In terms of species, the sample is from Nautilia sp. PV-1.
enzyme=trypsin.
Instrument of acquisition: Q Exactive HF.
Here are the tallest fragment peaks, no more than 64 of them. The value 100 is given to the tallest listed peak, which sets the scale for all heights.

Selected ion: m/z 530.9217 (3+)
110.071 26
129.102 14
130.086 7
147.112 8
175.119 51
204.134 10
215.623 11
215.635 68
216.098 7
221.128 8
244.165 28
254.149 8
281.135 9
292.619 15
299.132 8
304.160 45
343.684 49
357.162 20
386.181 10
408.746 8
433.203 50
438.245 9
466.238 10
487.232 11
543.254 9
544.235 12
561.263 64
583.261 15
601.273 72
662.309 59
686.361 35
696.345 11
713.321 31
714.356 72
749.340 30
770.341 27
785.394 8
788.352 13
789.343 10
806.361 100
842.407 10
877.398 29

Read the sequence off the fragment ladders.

The precursor ion (m/z 530.9217, charge 3+) has a neutral mass of 1589.743 Da.

The y series is read from the C-terminus and starts from water plus a proton (19.018):
y1 175.119: +156.101 = R
y2 304.160: +129.041 = E
y3 433.203: +129.043 = E
y4 561.263: +128.060 = Q
y5 662.309: +101.046 = T
y6 749.340: +87.031 = S
y7 806.361: +57.021 = G
y8 877.398: +71.037 = A
Gap from the last y ion to MH+: 713.35 = a stretch that the mass alone does not identify

From a start of one proton (1.007), the b ions read from the N-terminal end:
b 386.181: +385.174 = a stretch that the mass alone does not identify
b 487.232: +101.051 = T
b 601.273: +114.041 = a gap consistent with N, or G + G
b 714.356: +113.083 = L/I
b 785.394: +71.038 = A
b 842.407: +57.013 = G

These steps get as far as [gap 385.174]T[gap 114.041]LAGSTQEER, leaving the gaps open. L = Leu or Ile.

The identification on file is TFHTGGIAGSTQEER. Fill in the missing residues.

The gap of 385.174 is TFH, calculated 385.175.
The gap of 114.041 is GG, calculated 114.043.
Its calculated mass is 1589.743 Da, and the precursor gives 1589.743.

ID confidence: 0.99
Peaks accounted for: 110.071 [imm(H)], 175.119 [y1+], 216.098 [int. TGG], 221.128 [a2+], 281.135 [y4++], 304.160 [y2+], 386.181 [b3+], 433.203 [y3+], 487.232 [b4+], 543.254 [y4-H2O+], 544.235 [y4-NH3+], 561.263 [y4+], 583.261 [b6-H2O+], 601.273 [b6+], 662.309 [y5+], 686.361 [a7+], 696.345 [b7-H2O+], 714.356 [b7+], 749.340 [y6+], 785.394 [b8+], 788.352 [y7-H2O+], 789.343 [y7-NH3+], 806.361 [y7+], 842.407 [b9+], 877.398 [y8+]